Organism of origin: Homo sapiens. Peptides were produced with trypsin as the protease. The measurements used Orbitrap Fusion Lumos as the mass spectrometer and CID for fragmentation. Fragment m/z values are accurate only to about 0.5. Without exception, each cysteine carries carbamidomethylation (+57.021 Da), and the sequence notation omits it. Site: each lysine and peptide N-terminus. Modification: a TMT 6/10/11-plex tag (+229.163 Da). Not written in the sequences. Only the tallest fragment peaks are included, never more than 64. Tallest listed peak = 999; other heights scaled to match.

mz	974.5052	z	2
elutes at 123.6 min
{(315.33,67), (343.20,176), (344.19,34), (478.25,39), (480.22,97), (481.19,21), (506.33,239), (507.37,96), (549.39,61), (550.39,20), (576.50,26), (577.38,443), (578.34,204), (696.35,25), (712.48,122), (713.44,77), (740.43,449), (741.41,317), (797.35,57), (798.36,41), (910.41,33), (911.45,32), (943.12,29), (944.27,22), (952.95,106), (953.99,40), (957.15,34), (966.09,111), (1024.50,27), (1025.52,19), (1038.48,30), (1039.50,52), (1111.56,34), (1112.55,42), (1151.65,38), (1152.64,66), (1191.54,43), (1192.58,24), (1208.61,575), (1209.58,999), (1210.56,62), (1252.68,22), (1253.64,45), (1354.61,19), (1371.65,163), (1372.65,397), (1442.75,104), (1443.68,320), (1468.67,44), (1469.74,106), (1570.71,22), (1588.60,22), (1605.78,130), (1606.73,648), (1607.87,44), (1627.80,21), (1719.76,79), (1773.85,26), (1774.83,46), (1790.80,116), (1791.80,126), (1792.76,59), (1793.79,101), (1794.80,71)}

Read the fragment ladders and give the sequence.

For the precursor at m/z 974.5052 in charge state 2+, the neutral mass is 1946.996 Da.

The y series goes from the C-terminus, and its starting value is water plus a proton (19.018):
y? 480.22: +461.20 = an unread stretch
y? 696.35: +216.13 = possibly D + T, or E + S (order not shown)
y? 797.35: +101.00 = T
y? 910.41: +113.06 = L/I
y? 1024.50: +114.09 = N
y? 1111.56: +87.06 = S
y? 1208.61: +97.05 = P
y? 1371.65: +163.04 = Y
y? 1442.75: +71.10 = A
y? 1605.78: +163.03 = Y
The last y ion falls 342.22 short of MH+, which corresponds to L/I with the terminal +229.16

Series: b; read from: N-terminus; start: a proton (1.007):
b1 343.20: +342.19 = L/I with the terminal +229.16
b2 506.33: +163.13 = Y
b3 577.38: +71.05 = A
b4 740.43: +163.05 = Y
b? 1038.48: +298.05 = an unread stretch
b? 1151.65: +113.17 = L/I
b? 1252.68: +101.03 = T
b? 1468.67: +215.99 = possibly D + T, or E + S (order not shown)
b? 1773.85: +305.18 = an unread stretch
Last b -> MH+ - H2O (whole peptide): 156.14 = R

So far the sequence reads LYAYPSNLT{215.99}{305.18}R, with masses in place of the unread parts. Read L as L or I.

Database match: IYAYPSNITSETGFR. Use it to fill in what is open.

SE accounts for the 215.99 gap (calc. 216.075).
TGF accounts for the 305.18 gap (calc. 305.138).
Total: 1946.994 Da calculated, 1946.996 Da from the precursor.

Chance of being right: 0.99
Ion assignments: 480.22 = y4, 696.35 = y6, 797.35 = y7, 910.41 = y8, 1024.50 = y9, 1111.56 = y10, 1208.61 = y11, 1371.65 = y12, 1442.75 = y13, 1605.78 = y14, 343.20 = b1, 506.33 = b2, 577.38 = b3, 740.43 = b4, 1038.48 = b7, 1151.65 = b8, 1252.68 = b9, 1468.67 = b11, 1773.85 = b14, 1191.54 = y11-NH3, 1354.61 = y12-NH3, 315.33 = a1, 478.25 = a2, 549.39 = a3, 712.48 = a4, 481.19 = y4 M+1, 507.37 = b2 M+1, 578.34 = b3 M+1, 1025.52 = y9 M+1, 1192.58 = y11-NH3 M+1